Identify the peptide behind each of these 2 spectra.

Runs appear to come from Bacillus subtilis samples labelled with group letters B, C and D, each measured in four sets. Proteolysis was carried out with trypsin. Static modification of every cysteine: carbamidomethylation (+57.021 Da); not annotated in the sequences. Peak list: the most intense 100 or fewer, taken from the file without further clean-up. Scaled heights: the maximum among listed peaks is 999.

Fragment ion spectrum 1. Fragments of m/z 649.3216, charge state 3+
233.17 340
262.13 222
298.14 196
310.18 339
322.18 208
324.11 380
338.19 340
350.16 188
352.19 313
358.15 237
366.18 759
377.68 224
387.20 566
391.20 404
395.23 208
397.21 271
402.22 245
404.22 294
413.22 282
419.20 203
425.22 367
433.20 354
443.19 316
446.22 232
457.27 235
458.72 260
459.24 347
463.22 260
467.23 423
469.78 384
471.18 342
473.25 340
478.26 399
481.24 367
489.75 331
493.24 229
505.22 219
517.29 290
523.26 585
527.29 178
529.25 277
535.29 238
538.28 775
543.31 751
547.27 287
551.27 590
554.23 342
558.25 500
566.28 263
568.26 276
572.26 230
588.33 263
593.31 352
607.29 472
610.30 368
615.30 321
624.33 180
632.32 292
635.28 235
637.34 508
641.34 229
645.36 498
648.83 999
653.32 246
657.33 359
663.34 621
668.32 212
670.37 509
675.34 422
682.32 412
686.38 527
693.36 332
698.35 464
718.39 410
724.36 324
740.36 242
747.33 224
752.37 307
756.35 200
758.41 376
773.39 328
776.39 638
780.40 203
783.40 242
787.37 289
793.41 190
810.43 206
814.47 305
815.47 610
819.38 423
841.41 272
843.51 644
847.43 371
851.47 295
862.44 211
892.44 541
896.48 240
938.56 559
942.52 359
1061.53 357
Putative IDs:
1. KVCYFTSNGITHIDYK (confidence 90%)
Fragment matches: {"310.18": "y2", "391.20": "b6-H2O++", "529.25": "b9++", "538.28": "y4", "551.27": "b4", "657.33": "y5-H2O", "675.34": "y5", "698.35": "y12++", "752.37": "b13-H2O++", "776.39": "y6"}

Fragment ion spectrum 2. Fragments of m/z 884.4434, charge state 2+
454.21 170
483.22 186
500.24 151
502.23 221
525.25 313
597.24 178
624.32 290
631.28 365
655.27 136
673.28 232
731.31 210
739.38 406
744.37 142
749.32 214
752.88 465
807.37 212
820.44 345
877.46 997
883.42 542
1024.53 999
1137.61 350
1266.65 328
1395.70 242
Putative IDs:
1. LMQEEIFGPVVAFCK (confidence 99%)
Fragment matches: {"454.21": "y3", "500.24": "int(QEEI)", "502.23": "b4", "525.25": "y4", "624.32": "y5", "631.28": "b5", "744.37": "b6", "820.44": "y7", "877.46": "y8", "1024.53": "y9", "1137.61": "y10", "1266.65": "y11", "1395.70": "y12"}